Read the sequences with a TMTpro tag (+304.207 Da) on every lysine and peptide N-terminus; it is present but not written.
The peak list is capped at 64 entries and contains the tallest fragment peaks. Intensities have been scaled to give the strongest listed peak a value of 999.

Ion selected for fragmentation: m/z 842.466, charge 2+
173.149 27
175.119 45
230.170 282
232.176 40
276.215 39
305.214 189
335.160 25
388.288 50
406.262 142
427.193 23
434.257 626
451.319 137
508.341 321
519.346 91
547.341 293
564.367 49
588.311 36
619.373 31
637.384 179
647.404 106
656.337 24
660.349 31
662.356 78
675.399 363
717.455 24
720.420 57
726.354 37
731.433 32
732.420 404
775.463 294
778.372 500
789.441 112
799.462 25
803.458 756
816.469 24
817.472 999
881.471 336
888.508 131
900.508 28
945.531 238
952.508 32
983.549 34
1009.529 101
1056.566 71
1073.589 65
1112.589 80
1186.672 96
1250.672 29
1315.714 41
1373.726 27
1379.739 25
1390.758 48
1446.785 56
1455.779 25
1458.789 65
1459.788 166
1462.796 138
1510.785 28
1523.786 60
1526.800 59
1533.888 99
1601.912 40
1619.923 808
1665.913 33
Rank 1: ELQGAPM[Oxidation]EGK (secure, 99%)
Elemental formula: C60[13C]14H124N14[15N]4O23S | Bond coverage: 9 of 9 | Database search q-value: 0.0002 | From protein: Phosphoprotein associated with glycosphingolipid-enriched microdomains 1 (Pag1, Q3U1F9) | Residues: 209-218 | Protein's organism: Mus musculus | Observed mass: 1682.917 Da | Stretches of unproven order: none
Ions assigned: 305.21 = tag ion, 406.26 = a1+, 434.26 = b1+, 451.32 = y1+, 508.34 = y2+, 519.35 = a2+, 547.34 = b2+, 619.37 = y3-H2O+, 637.38 = y3+, 647.40 = a3+, 675.40 = b3+, 720.42 = y4-CH4SO+, 732.42 = b4+, 775.46 = a5+, 803.46 = b5+, 817.47 = y5-CH4SO+, 881.47 = y5+, 888.51 = y6-CH4SO+, 900.51 = b6+, 945.53 = y7-CH4SO+, 952.51 = y6+, 983.55 = b7-CH4SO+, 1009.53 = y7+, 1073.59 = y8-CH4SO+, 1112.59 = b8-CH4SO+, 1186.67 = y9-CH4SO+, 1250.67 = y9+

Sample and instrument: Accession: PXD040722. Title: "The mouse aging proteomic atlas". Origin (species): Mus musculus. Conditions of this sample: strain: C57BL/6J; genotype: wild type; mixed in run: ages 6, 15, 24 and 30 months. The proteins had been digested by trypsin. The experiment used Orbitrap Fusion Lumos as its mass spectrometer.